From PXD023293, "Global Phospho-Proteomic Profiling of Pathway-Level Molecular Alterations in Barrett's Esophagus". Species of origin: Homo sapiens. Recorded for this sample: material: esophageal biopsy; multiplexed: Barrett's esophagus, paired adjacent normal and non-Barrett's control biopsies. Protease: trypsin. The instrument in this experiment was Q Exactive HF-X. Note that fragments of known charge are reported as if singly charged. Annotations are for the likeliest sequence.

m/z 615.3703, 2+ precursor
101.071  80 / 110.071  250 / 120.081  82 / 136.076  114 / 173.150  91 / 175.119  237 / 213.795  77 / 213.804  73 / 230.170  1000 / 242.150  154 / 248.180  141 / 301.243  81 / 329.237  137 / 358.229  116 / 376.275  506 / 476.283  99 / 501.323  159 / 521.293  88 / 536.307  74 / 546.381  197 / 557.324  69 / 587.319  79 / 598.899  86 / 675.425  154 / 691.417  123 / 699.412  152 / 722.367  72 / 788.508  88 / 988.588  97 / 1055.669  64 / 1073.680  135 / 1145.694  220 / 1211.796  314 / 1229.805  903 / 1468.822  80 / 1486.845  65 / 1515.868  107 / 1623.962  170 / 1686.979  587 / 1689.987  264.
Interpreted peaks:
mz,ion
376.275,y1
546.381,y3
675.425,y4
788.508,y5
988.588,y7
242.150,b2
101.071,immonium Q
230.170,cleaved tag
First choice: LQAEIEGLK[TMT6plex]
Est. probability: 99%
Runners-up: none found
PTMs: a TMT 6/10/11-plex tag on K9
Molecular formula: C52[13C]4H97N12[15N]O17
Theoretical neutral mass: 1228.7230 Da
Bonds covered: 5 of 8
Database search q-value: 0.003
From protein: Keratin, type II cytoskeletal 8 (KRT8, P05787)
Residues: 317-325
Neutral mass: 1228.726 Da
Residues the ladder does not order: L1-Q2, A3-E4, G7-L8